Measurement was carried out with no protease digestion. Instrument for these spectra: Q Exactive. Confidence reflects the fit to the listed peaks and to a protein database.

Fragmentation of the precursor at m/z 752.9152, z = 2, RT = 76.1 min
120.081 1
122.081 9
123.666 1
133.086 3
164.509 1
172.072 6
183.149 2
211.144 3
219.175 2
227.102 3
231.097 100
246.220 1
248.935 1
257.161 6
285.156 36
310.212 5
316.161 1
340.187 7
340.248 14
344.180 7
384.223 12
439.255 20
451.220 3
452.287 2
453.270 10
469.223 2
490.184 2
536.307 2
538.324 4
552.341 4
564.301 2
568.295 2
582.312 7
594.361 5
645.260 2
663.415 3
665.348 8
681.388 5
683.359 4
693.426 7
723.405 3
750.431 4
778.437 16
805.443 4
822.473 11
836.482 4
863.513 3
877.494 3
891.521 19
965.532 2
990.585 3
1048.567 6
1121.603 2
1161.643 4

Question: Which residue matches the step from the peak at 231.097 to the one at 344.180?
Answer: Gap 113.083: leucine or isoleucine (L/I), residue mass 113.084.

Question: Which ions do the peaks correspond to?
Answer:
- y2, 231.097
- y3, 344.180
- y6, 683.359
- y10, 1121.603
- b2, 172.072
- b3, 285.156
- b4, 384.223
- b6, 594.361
- b7, 693.426
- b8, 822.473
- b10, 1048.567
- b11, 1161.643
- y4-H2O, 439.255
- y5-H2O, 568.295
- y6-H2O, 665.348
- b8-NH3, 805.443
- a3, 257.161
- int(PI-CO), 183.149
- int(PI), 211.144
- int(EP), 227.102
- int(IVP), 310.212
- int(PEI), 340.187
- int(PEIL), 453.270
- int(PIVEP), 536.307

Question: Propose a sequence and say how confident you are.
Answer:
  NGIVPIVEPEILPD (99%)

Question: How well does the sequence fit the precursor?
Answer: The error is -1.7 ppm, given a calculated m/z of 752.9165.

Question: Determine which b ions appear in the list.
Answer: b2, b3, b4, b6, b7, b8, b10 and b11.

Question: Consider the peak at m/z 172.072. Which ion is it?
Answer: The peak at m/z 172.072 is the ion b2, which here means the first 2 residues (NG), charge 1+.